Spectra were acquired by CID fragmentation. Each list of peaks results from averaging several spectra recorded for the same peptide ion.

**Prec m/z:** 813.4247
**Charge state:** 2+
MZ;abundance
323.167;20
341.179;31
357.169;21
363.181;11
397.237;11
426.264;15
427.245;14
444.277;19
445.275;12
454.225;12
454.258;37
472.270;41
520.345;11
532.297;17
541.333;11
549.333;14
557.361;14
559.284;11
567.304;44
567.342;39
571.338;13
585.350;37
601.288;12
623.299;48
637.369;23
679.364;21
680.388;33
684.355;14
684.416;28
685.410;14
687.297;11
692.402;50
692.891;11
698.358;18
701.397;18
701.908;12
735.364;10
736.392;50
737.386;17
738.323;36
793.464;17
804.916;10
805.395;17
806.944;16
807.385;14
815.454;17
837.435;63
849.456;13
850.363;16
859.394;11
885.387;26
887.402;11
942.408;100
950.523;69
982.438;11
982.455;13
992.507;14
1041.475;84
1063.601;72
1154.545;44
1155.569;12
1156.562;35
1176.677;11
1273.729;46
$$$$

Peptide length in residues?
A total of 15 residues.

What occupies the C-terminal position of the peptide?
That is lysine (K).

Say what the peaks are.
341.179,b4-H2O
363.181,y3
444.277,a5
445.275,a5 13C
454.258,b5-H2O
472.270,b5
557.361,a6
567.342,b6-H2O
585.350,b6
623.299,y5
684.416,b7
685.410,b7 13C
738.323,y6
804.916,precursor-NH3(2+)
885.387,y7
942.408,y8
1041.475,y9
1154.545,y10

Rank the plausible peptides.
  GLSTLIVGFDPYTDK (99%)

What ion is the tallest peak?
The ion y8 gives the peak at m/z 942.408; it corresponds to the last 8 residues (GFDPYTDK), charge 1+.

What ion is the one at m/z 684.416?
At m/z 684.416: b7, corresponding to the first 7 residues (GLSTLIV), charge 1+.

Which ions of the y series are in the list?
y3, y5, y6, y7, y8, y9 and y10.